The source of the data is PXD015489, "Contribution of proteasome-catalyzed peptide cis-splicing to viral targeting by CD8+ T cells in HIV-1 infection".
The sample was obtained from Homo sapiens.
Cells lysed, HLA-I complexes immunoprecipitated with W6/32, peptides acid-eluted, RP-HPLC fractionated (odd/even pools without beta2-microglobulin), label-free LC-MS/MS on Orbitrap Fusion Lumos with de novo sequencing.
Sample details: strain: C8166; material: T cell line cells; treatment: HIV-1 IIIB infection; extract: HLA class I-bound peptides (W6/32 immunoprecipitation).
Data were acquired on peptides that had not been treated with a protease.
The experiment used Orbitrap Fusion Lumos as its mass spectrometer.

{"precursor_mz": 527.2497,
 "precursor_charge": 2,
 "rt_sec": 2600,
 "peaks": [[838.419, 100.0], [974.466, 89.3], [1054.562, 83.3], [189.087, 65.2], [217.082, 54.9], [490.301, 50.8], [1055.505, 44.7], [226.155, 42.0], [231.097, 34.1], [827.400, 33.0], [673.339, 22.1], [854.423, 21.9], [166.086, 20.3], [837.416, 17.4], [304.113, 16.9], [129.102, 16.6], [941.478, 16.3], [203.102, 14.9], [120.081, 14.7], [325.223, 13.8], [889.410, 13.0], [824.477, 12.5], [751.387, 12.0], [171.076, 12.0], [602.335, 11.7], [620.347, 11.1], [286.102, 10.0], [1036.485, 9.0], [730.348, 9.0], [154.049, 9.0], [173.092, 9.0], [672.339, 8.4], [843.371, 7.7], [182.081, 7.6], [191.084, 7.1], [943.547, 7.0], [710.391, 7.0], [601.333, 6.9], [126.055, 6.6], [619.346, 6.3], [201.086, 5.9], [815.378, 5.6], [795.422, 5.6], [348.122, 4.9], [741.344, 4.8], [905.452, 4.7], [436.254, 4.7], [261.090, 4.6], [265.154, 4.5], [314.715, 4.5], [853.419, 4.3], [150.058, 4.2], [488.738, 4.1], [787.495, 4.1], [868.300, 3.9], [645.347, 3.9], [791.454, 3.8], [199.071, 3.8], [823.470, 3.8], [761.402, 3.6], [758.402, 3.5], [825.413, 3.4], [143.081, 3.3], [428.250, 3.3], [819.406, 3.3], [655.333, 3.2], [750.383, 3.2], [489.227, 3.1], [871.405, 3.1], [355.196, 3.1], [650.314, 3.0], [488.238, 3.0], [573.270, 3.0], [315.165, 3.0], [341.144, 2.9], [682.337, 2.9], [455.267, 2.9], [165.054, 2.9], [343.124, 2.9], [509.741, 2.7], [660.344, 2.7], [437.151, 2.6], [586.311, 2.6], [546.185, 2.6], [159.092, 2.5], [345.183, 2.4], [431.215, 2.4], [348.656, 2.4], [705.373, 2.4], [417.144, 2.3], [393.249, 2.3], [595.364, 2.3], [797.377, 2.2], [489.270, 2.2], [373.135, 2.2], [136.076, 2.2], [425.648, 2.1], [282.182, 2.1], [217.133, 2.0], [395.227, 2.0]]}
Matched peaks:
y_1 166.086
y_2 265.154
y_3 393.249
y_4 490.301
y_5 619.346
y_6 750.383
y_7 837.416
b_2 217.082
b_3 304.113
y_5-H2O 601.333
y_7-H2O 819.406
b_2-H2O 199.071
b_3-H2O 286.102
b_4-H2O 417.144
b_5-H2O 546.185
a_2 189.087
internal-PKV 325.223
internal-ESM 348.122
internal-EPK 355.196
imm. F 120.081
First choice: SESMEPKVF
Reliability: 0.99
Mods: none | Chemical formula: C46H72N10O16S | Matched intensity: 27% | Bonds covered: 7 of 8 | Protein's organism: Homo sapiens